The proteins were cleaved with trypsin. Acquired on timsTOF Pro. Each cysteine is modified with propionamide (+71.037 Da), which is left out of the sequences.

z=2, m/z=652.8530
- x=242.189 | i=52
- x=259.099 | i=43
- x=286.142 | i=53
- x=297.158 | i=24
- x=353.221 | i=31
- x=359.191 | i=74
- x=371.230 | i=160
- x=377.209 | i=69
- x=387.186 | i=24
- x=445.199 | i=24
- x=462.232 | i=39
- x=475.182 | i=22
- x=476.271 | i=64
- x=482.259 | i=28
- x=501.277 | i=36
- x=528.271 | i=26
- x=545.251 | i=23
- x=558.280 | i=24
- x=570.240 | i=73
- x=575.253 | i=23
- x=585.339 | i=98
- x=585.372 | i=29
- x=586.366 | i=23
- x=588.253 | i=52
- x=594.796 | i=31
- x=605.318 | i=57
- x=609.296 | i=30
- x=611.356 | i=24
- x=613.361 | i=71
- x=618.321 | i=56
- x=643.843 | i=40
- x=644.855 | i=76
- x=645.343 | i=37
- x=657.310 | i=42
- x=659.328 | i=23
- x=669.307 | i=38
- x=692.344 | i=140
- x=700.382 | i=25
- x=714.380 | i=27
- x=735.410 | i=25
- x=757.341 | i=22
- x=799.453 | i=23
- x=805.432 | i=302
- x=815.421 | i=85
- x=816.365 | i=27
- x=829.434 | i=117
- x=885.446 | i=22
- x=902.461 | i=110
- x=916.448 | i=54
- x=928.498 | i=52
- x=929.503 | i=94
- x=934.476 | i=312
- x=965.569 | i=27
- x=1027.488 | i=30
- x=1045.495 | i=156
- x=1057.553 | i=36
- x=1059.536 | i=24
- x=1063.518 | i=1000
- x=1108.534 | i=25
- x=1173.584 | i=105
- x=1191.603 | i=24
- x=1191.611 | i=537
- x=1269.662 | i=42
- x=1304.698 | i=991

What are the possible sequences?
LKEELSEVETK (confidence 99%)

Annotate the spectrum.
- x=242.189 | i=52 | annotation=b(2)
- x=259.099 | i=43 | annotation=?
- x=286.142 | i=53 | annotation=?
- x=297.158 | i=24 | annotation=?
- x=353.221 | i=31 | annotation=b(3)-H2O
- x=359.191 | i=74 | annotation=y(3)-H2O
- x=371.230 | i=160 | annotation=b(3)
- x=377.209 | i=69 | annotation=y(3)
- x=387.186 | i=24 | annotation=internal-KEE
- x=445.199 | i=24 | annotation=?
- x=462.232 | i=39 | annotation=?
- x=475.182 | i=22 | annotation=?
- x=476.271 | i=64 | annotation=y(4)
- x=482.259 | i=28 | annotation=b(4)-H2O
- x=501.277 | i=36 | annotation=?
- x=528.271 | i=26 | annotation=?
- x=545.251 | i=23 | annotation=?
- x=558.280 | i=24 | annotation=?
- x=570.240 | i=73 | annotation=?
- x=575.253 | i=23 | annotation=?
- x=585.339 | i=98 | annotation=?
- x=585.372 | i=29 | annotation=?
- x=586.366 | i=23 | annotation=?
- x=588.253 | i=52 | annotation=?
- x=594.796 | i=31 | annotation=?
- x=605.318 | i=57 | annotation=y(5)
- x=609.296 | i=30 | annotation=?
- x=611.356 | i=24 | annotation=?
- x=613.361 | i=71 | annotation=b(5)
- x=618.321 | i=56 | annotation=?
- x=643.843 | i=40 | annotation=precursor-H2O++
- x=644.855 | i=76 | annotation=?
- x=645.343 | i=37 | annotation=?
- x=657.310 | i=42 | annotation=?
- x=659.328 | i=23 | annotation=?
- x=669.307 | i=38 | annotation=?
- x=692.344 | i=140 | annotation=y(6)
- x=700.382 | i=25 | annotation=b(6)
- x=714.380 | i=27 | annotation=?
- x=735.410 | i=25 | annotation=?
- x=757.341 | i=22 | annotation=?
- x=799.453 | i=23 | annotation=?
- x=805.432 | i=302 | annotation=y(7)
- x=815.421 | i=85 | annotation=?
- x=816.365 | i=27 | annotation=?
- x=829.434 | i=117 | annotation=b(7)
- x=885.446 | i=22 | annotation=?
- x=902.461 | i=110 | annotation=?
- x=916.448 | i=54 | annotation=y(8)-H2O
- x=928.498 | i=52 | annotation=b(8)
- x=929.503 | i=94 | annotation=?
- x=934.476 | i=312 | annotation=y(8)
- x=965.569 | i=27 | annotation=?
- x=1027.488 | i=30 | annotation=?
- x=1045.495 | i=156 | annotation=y(9)-H2O
- x=1057.553 | i=36 | annotation=b(9)
- x=1059.536 | i=24 | annotation=?
- x=1063.518 | i=1000 | annotation=y(9)
- x=1108.534 | i=25 | annotation=?
- x=1173.584 | i=105 | annotation=y(10)-H2O
- x=1191.603 | i=24 | annotation=?
- x=1191.611 | i=537 | annotation=y(10)
- x=1269.662 | i=42 | annotation=?
- x=1304.698 | i=991 | annotation=precursor

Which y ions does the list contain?
y3, y4, y5, y6, y7, y8, y9 and y10.

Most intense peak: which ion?
Identity of m/z 1063.518: y(9) - the last 9 residues (EELSEVETK), charge 1+.

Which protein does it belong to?
Early endosome antigen 1 (EEA1, Q15075), residues 377 to 387.